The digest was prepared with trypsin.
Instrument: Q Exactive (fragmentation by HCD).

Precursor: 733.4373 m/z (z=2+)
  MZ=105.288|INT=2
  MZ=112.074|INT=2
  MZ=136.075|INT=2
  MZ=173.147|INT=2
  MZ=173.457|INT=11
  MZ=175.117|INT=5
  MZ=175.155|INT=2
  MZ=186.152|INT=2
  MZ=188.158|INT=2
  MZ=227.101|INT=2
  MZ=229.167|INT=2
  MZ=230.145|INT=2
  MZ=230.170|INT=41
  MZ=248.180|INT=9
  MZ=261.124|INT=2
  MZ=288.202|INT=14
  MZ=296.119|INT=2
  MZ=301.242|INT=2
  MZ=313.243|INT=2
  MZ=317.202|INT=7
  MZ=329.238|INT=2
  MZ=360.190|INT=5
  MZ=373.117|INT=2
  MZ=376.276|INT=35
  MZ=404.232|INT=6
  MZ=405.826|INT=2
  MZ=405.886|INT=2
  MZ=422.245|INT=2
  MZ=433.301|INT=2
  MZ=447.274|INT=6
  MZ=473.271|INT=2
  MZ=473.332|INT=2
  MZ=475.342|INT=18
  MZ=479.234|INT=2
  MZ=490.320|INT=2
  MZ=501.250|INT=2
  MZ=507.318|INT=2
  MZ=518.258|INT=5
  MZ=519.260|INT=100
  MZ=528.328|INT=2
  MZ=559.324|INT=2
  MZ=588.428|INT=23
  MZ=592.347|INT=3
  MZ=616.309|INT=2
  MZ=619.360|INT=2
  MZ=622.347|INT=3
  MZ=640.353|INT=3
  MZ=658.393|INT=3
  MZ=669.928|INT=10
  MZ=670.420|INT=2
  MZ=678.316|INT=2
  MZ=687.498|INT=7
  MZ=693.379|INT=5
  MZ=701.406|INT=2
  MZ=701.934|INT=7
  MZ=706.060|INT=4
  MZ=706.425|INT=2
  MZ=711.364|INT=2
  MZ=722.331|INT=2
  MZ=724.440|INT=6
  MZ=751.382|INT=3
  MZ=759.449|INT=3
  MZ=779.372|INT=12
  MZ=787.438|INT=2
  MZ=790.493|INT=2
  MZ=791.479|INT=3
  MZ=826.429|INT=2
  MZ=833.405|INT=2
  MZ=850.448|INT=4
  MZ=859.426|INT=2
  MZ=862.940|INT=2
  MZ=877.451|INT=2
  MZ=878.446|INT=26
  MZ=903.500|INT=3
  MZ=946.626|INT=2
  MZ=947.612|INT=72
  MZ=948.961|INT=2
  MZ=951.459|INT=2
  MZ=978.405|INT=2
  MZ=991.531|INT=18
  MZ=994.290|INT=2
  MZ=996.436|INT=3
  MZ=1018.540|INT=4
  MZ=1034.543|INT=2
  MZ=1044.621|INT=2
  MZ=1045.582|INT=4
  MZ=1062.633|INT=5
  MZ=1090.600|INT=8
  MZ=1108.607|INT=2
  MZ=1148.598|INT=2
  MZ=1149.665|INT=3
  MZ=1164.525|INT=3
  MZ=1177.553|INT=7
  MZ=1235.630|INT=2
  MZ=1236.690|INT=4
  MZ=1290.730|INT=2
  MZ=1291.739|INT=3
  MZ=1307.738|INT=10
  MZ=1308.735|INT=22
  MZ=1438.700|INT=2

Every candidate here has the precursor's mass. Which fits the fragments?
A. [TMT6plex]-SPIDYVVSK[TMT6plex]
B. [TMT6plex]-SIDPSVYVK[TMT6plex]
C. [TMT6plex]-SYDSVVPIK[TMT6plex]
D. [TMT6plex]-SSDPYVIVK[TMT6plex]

The answer is D, [TMT6plex]-SSDPYVIVK[TMT6plex]. Matching the b and y ions to the spectrum gives 4 for A, 6 for B, 4 for C and 15 for D.

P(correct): 99%
Matched peaks:
imm Y: 136.075
tag ion: 230.170
int. PY: 261.124
b1: 317.202
int. PYV: 360.190
y1: 376.276
b2: 404.232
y2: 475.342
b3-18: 501.250
b3: 519.260
y3: 588.428
b4: 616.309
y4: 687.498
precursor-18^2: 724.440
a5: 751.382
b5: 779.372
a6: 850.448
b6: 878.446
y6: 947.612
b7: 991.531
y7-18: 1044.621
y7: 1062.633
b8: 1090.600
y8: 1149.665